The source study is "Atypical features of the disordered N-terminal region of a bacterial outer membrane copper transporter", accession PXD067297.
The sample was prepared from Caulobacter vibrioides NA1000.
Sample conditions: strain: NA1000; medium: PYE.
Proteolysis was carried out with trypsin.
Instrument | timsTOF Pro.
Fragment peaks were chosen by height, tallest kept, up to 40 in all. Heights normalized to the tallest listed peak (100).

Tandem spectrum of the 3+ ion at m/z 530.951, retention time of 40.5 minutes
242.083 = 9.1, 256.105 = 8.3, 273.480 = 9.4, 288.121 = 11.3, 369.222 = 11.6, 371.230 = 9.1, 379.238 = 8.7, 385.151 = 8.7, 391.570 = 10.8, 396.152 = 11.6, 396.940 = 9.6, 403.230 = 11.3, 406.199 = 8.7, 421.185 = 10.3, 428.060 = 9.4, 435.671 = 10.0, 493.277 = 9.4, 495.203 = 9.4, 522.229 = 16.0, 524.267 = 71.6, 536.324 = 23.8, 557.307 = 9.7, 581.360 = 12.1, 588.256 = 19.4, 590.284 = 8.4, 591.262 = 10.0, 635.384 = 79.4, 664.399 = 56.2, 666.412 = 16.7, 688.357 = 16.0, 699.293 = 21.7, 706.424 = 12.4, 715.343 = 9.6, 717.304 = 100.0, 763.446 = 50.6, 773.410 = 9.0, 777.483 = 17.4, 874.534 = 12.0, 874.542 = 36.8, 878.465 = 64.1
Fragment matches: y6 664.40, y7 777.48, y8 874.54, b5 588.26, b6 717.30, b6-18 699.29, internal-SVLA 371.23, internal-PLSVLA 581.36
Suggested sequence: K[+57.0215]ASDEEPLSVLAFK
Probability correct: 0.30
Alternatives: something else 0.70
Observed mass: 1589.831 Da